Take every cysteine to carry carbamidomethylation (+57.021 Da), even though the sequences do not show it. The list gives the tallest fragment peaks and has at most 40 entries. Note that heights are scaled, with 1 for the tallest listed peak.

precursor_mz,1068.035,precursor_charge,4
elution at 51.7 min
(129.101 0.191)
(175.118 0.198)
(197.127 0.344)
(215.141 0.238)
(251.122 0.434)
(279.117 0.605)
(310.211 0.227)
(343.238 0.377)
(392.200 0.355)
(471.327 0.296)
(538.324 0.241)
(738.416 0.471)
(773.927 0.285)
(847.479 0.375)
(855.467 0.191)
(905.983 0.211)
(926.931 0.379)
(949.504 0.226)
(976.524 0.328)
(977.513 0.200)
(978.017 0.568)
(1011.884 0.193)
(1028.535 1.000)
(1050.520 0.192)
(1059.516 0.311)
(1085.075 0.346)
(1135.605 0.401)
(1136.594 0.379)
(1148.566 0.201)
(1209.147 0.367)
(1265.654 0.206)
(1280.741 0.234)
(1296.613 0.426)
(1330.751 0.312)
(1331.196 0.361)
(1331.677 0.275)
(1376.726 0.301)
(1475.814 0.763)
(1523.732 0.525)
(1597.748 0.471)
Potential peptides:
  MFILDKVEGDTCSLNEFTITGSTYAPIGEIHKDDKPVK | high
Mods: only the fixed ones; Theoretical neutral mass: 4268.1021 Da; Intensity explained: 64%; Bond coverage: 17 of 37; Taxon: Bos taurus
Peak assignments:
ion	m/z
y3	343.238
y4	471.327
y13	1475.814
y13^2+	738.416
y14^2+	773.927
y15^2+	855.467
y16^2+	905.983
y17^2+	949.504
y18^2+	978.017
y19^2+	1028.535
y20^2+	1085.075
y21^2+	1135.605
y22^2+	1209.147
b2	279.117
b3	392.200
b7	847.479
b8	976.524
b10	1148.566
b16^2+	926.931
y1-H2O	129.101
a2	251.122
int. PV	197.127
int. TI	215.141

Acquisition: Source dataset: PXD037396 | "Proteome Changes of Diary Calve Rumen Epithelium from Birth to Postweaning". Species of origin: Bos taurus. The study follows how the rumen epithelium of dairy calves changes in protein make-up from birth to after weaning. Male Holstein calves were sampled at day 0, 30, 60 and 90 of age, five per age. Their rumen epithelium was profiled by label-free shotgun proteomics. Sample conditions: strain: Holstein; material: rumen epithelium. For digestion, trypsin was used. Acquisition details: instrument Q Exactive HF, fragmentation HCD.